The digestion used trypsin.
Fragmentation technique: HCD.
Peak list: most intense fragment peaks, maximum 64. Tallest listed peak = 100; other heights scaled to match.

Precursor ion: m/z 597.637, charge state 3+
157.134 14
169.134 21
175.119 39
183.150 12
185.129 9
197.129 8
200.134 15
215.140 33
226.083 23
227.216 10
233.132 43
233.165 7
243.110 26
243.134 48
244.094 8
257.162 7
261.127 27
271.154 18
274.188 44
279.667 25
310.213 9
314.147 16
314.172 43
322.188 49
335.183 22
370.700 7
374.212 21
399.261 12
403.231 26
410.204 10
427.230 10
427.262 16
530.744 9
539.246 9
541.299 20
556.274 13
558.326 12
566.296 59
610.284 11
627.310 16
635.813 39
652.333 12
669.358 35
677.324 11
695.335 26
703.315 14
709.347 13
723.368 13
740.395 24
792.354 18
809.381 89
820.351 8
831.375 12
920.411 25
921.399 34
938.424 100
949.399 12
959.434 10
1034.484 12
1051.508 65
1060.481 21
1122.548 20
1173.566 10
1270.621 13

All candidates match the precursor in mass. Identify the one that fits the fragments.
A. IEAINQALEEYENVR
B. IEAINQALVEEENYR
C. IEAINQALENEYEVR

IEAINQALENEYEVR, option C.

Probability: 0.99
What each peak is: 938.424 is y7 | 809.381 is y6 | 1051.508 is y8 | 566.296 is y4 | 243.134 is b2 | 274.188 is y2 | 314.172 is b3 | 175.119 is y1 | 669.358 is b6 | 921.399 is y7-NH3 | 215.140 is a2 | 243.110 is NQ internal | 695.335 is y5 | 403.231 is y3 | 920.411 is y7-H2O | 740.395 is b7 | 226.083 is EN-H2O internal | 1122.548 is y9 | 541.299 is b5 | 792.354 is y6-NH3 | 314.147 is NQA internal | 157.134 is AI-CO internal | 723.368 is b7-NH3 | 1034.484 is y8-NH3 | 652.333 is b6-NH3 | 677.324 is y5-H2O | 427.230 is AINQ internal | 185.129 is AI internal | 244.094 is EN internal | 257.162 is y2-NH3